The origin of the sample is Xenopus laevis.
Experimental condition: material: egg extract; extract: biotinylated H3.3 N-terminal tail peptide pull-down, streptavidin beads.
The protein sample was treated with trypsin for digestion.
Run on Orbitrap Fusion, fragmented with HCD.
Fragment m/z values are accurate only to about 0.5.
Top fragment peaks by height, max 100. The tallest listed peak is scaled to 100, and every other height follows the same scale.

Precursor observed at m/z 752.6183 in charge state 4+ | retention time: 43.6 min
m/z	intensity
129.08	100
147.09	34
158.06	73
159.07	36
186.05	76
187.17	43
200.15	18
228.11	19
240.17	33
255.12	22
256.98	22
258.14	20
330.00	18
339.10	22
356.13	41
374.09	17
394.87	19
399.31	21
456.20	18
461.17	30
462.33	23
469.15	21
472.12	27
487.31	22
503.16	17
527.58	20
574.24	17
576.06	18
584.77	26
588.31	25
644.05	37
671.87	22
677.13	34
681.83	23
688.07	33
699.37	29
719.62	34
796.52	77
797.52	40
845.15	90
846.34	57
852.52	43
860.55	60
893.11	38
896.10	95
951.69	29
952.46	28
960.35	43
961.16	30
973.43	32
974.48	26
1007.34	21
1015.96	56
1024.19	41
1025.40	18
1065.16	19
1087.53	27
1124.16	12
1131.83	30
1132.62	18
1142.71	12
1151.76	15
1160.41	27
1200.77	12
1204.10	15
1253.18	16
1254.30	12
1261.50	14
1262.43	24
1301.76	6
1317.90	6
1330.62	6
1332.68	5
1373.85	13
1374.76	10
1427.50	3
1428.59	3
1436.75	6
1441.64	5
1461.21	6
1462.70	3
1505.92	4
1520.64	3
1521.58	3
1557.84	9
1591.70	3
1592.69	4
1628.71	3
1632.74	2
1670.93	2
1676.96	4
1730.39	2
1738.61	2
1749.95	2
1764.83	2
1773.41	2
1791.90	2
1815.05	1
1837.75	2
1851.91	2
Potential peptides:
* NASTINSGSQ[Deamidated]QQAQSMSSIIKPGDDWKK - uncertain
* NASTINSGSQQ[Deamidated]QAQSMSSIIKPGDDWKK - outside chance
* NASTINSGSQQQ[Deamidated]AQSMSSIIKPGDDWKK - outside chance
* NASTIN[Deamidated]SGSQQQAQSMSSIIKPGDDWKK - outside chance
Precursor neutral mass: 3006.444 Da
Peak identities (best match): y1 at 147.09; y3 at 461.17; y7 at 845.15; y8 at 973.43; y11^2 at 644.05; y12 at 1373.85; y14 at 1591.70; y14^2 at 796.52; y15^2 at 860.55; y15^3 at 574.24; y16^2 at 896.10; y17^2 at 960.35; y18^2 at 1024.19; y20^2 at 1131.83; y21^2 at 1160.41; y22^2 at 1204.10; y23^2 at 1261.50; y24^2 at 1317.90; b2 at 186.05; b4 at 374.09; y1-H2O at 129.08; b3-H2O at 255.12; b4-H2O at 356.13; b5-H2O at 469.15; b17-H2O^2 at 852.52; a2 at 158.06; y8^2 or b5 at 487.31; immonium W at 159.07; y7 13C at 846.34; y12 13C at 1374.76